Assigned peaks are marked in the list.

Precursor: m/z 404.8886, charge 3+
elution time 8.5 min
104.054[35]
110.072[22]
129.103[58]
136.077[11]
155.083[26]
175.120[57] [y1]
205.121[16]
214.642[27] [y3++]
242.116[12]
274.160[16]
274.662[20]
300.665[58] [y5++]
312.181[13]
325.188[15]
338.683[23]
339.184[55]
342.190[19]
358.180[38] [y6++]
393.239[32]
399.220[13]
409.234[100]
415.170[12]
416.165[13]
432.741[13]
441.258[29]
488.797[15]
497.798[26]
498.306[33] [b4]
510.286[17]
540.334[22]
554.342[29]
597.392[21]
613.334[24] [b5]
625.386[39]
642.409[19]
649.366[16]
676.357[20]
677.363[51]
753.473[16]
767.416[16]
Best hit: RLLDDGDRPR
ID confidence: fairly high
PTMs: none; Formula: C49H85N19O17; Theoretical neutral mass: 1211.6371 Da; Precursor error: +5.7 ppm; Explained intensity: 22%; Cleavages seen: 4 of 9; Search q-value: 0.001; Protein match: MerR family DNA-binding transcriptional regulator (C3Y92_15650, A0A4P6HPA6); Residues: 95-104; Precursor neutral mass: 1211.644 Da

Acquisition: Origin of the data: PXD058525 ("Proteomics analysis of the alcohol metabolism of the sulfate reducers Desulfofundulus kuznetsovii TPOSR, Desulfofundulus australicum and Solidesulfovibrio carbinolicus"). Experimental condition: material: cells; genotype: wild type; treatment: electron donor: ethanol; dose: 20 mM; medium: sulfate basal medium with cobalt and vitamin B12; time: mid-exponential phase. The peptides come from proteins digested with trypsin. Spectra from Orbitrap Exploris 480, fragmentation method HCD.